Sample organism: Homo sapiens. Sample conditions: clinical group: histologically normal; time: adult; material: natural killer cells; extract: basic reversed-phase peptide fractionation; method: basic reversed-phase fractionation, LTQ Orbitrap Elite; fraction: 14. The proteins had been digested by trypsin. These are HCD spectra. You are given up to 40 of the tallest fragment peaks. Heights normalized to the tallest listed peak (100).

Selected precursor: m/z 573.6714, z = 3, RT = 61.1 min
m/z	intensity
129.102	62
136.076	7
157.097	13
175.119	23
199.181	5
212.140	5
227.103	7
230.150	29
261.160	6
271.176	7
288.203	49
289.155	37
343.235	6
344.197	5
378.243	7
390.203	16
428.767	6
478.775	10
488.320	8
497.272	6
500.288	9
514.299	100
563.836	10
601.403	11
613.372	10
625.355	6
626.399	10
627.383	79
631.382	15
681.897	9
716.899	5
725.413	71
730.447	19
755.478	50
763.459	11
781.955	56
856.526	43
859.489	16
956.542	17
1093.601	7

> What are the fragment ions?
{"175.12": "y1", "288.20": "y2", "488.32": "y4", "601.40": "y5", "730.45": "y6", "859.49": "y7", "956.54": "y8", "478.78": "y8 2+", "1093.60": "y9", "625.36": "y10 2+", "681.90": "y11 2+", "725.41": "y12 2+", "781.96": "y13 2+", "157.10": "b1", "626.40": "b5", "763.46": "b6", "271.18": "y2-NH3", "716.90": "y12-NH3 2+", "129.10": "a1", "227.10": "PE internal"}

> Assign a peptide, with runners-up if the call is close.
[+43.0058]-LLSIRHPEELSLLR
Estimated confidence: 99%

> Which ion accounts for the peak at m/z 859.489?
The ion y7 accounts for m/z 859.489: the last 7 residues (EELSLLR), charge 1+.

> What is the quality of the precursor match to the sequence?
+4.9 ppm, based on a calculated m/z of 573.6686.